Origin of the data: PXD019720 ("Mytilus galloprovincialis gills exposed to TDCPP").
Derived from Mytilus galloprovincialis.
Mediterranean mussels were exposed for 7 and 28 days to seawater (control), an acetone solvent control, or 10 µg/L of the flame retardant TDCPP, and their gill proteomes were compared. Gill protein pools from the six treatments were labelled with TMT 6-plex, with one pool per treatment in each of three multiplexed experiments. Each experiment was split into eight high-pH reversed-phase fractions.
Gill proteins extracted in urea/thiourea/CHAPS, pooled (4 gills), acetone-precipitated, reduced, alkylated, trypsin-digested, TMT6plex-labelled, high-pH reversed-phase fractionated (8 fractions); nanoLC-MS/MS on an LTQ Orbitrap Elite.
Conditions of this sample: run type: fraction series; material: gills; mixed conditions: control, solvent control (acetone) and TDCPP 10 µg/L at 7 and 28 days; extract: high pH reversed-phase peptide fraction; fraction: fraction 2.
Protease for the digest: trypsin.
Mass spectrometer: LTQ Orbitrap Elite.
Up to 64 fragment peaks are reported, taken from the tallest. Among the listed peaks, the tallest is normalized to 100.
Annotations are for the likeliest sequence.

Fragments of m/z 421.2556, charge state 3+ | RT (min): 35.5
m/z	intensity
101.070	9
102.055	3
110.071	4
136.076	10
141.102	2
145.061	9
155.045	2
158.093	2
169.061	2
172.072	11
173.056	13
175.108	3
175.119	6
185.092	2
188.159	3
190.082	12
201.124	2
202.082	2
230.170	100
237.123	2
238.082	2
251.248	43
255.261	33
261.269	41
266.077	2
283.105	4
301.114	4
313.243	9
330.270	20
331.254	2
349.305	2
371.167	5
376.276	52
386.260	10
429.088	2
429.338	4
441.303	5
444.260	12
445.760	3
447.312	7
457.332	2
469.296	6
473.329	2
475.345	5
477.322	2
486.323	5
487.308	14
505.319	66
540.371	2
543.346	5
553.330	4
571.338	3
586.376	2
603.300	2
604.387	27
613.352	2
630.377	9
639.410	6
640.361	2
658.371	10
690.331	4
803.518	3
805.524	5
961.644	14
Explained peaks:
376.276 y1
505.319 y2
604.387 y3
961.644 y4
173.056 b2
301.114 b3
658.371 b4
487.308 y2-H2O
586.376 y3-H2O
155.045 b2-H2O
283.105 b3-H2O
640.361 b4-H2O
145.061 a2
630.377 a4
543.346 internal GQK[TMT6plex]
101.070 Q immonium
102.055 E immonium
230.170 tag ion
Rank 1: DGQK[TMT6plex]VEK[TMT6plex]
Estimated probability: 99%
Other contenders: none
Modified residues: a TMT 6/10/11-plex tag on K4 and a TMT 6/10/11-plex tag on K7 | Theoretical neutral mass: 1260.7443 Da | Matched intensity: 52% | From protein: Thioredoxin domain-containing protein 5 (MGAL_10B041593, A0A8B6BT38) | Residues: 230-236 | Residues the ladder does not order: D1-G2